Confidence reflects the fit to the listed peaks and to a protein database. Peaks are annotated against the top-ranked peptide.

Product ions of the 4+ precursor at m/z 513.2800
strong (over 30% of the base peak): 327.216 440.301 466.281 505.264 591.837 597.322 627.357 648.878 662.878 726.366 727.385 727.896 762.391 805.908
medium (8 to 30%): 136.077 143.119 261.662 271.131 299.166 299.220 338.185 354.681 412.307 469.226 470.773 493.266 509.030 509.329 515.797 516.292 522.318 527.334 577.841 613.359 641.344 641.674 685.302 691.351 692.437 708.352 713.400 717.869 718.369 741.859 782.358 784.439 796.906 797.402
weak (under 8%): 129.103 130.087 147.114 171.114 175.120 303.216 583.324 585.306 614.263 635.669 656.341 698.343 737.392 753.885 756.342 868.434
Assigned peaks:
627.357,b12^2
662.878,b13^2
591.837,b11^2
597.322,y4
327.216,b3
466.281,y3
805.908,y14^2
726.366,y5
440.301,b4
762.391,y13^2
299.166,y4^2
797.402,y6
527.334,b5
143.119,int. GI-CO
299.220,a3
354.681,y5-H2O^2
412.307,a4
718.369,y12-H2O^2 M+1
691.351,y11^2
470.773,b9^2
708.352,y5-H2O
796.906,y14-H2O^2
717.869,y12-H2O^2
136.077,imm. Y
784.439,b8
147.114,y1
129.103,y1-H2O
171.114,int. GI
868.434,y7
583.324,b11-NH3^2
303.216,y2
130.087,y1-NH3
753.885,y13-NH3^2
Possible sequences: {"RGIISAADRLEAAEMYRK": "99%"}
Modified residues: none; Molecular formula: C87H148N28O27S; Calculated monoisotopic mass: 2049.0789 Da; Mass error: +5.8 ppm; Intensity explained: 61%; Cleavages seen: 13 of 17; Protein match: Uridine 5'-monophosphate synthase (UMPS, P11172); Taxon: Homo sapiens

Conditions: Origin (species): Homo sapiens. Spectra were acquired by HCD fragmentation.